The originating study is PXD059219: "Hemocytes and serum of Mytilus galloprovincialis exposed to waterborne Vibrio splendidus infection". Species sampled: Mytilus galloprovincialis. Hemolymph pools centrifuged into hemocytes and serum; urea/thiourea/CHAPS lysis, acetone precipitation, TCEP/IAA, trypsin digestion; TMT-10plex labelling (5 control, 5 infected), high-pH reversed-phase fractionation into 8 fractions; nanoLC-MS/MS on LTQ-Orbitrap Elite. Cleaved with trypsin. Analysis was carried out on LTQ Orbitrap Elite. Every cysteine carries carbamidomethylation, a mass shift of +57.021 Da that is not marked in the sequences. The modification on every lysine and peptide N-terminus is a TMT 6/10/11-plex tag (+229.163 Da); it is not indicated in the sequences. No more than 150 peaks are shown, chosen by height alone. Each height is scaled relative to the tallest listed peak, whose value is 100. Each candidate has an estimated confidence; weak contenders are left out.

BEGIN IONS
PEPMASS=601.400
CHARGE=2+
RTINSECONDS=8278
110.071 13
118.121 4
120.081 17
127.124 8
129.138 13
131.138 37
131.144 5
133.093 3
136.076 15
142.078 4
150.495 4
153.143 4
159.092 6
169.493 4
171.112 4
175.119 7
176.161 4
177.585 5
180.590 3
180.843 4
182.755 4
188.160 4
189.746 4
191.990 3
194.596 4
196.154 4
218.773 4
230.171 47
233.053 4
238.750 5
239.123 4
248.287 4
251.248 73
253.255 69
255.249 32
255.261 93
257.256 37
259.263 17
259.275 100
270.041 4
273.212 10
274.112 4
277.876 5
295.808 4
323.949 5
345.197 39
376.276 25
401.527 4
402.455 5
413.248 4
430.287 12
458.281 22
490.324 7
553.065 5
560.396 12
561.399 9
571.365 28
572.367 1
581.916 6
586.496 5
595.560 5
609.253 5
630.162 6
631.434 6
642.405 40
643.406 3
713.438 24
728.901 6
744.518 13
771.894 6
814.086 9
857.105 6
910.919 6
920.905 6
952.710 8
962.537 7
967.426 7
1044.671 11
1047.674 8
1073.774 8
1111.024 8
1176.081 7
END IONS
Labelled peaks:
mz,ion
127.124,reporter
129.138,reporter
131.138,reporter
131.144,reporter
230.171,whole tag
345.197,b1
376.276,y1
430.287,a2
458.281,b2
560.396,y3
561.399,y3 iso1
571.365,b3
572.367,b3 iso1
631.434,y4
642.405,b4
643.406,b4 iso1
713.438,b5
744.518,y5
Candidate: DILAALK (95%)
PTMs: only the fixed ones
Elemental formula: C50[13C]8H102N10[15N]2O14
Theoretical neutral mass: 1200.7848 Da
Bond coverage: 6 of 6
Neutral mass: 1200.785 Da
Stretches of unproven order: none